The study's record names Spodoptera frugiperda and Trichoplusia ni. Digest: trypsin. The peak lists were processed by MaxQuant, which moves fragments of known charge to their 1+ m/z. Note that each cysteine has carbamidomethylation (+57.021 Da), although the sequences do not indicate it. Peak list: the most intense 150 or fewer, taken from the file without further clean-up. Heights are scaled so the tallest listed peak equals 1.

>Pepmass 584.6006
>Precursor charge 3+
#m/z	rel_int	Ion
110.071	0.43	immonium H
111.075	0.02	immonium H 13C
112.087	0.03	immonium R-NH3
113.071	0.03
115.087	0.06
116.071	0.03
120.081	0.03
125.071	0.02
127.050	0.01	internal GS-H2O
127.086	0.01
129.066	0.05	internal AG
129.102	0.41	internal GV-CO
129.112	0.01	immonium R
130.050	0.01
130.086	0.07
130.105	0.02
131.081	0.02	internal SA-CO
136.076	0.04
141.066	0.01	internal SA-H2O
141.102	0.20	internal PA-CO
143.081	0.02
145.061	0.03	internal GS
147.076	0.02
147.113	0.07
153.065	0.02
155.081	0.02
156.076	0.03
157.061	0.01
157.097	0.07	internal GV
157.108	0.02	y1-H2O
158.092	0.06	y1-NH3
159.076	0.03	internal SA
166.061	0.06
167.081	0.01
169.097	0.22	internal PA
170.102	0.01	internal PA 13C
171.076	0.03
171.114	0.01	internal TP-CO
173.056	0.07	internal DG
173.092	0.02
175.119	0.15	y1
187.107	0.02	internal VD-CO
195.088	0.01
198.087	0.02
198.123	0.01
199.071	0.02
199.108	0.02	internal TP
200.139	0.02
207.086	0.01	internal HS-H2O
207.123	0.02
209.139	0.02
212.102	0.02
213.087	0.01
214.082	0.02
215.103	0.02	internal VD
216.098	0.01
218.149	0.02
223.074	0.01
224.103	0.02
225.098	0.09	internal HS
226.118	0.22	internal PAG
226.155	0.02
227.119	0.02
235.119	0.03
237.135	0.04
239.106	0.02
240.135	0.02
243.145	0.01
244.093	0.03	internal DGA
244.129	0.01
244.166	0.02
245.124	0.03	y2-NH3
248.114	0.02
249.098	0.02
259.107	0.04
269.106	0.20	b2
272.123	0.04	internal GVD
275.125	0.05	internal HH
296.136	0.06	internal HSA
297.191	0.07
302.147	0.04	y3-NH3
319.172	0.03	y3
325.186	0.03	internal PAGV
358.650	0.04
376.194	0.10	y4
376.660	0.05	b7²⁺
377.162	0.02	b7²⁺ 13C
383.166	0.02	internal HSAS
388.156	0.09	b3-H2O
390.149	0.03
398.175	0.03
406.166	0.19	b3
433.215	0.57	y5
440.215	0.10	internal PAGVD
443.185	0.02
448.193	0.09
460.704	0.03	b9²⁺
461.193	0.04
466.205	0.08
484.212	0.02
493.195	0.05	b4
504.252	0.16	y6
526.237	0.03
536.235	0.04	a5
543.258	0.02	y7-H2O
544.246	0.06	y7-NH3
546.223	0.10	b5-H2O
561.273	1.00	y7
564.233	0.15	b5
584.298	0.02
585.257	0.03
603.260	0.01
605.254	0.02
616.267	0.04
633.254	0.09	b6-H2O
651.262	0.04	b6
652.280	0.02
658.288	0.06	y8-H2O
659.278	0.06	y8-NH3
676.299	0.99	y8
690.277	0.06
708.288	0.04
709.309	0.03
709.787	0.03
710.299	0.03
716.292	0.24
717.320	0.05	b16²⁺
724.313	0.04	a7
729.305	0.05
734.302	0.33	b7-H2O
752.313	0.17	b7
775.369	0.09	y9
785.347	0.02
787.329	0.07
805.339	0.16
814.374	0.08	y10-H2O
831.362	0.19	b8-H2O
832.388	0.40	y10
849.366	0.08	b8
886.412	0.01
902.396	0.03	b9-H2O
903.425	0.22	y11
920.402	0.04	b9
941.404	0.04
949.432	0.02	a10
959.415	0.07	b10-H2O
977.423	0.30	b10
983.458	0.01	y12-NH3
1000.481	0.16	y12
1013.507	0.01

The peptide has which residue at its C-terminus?
Arginine (R).

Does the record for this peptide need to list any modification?
No modification to report.

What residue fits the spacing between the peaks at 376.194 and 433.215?
The difference is 57.021, which corresponds to glycine (G), residue mass 57.021.

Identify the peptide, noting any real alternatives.
MHHSASTPAGVDGAGGGSR - 98%

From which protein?
Moesin/ezrin/radixin homolog 1 (LOC118262939, A0A9R0DUY4, Spodoptera frugiperda), residues 47 to 65; number of other genes with the same peptide: 2.

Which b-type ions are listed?
b2, b3, b4, b5, b6, b7, b8, b9, b10 and b16.

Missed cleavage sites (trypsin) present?
There are none.

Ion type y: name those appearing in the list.
y1, y3, y4, y5, y6, y7, y8, y9, y10, y11 and y12.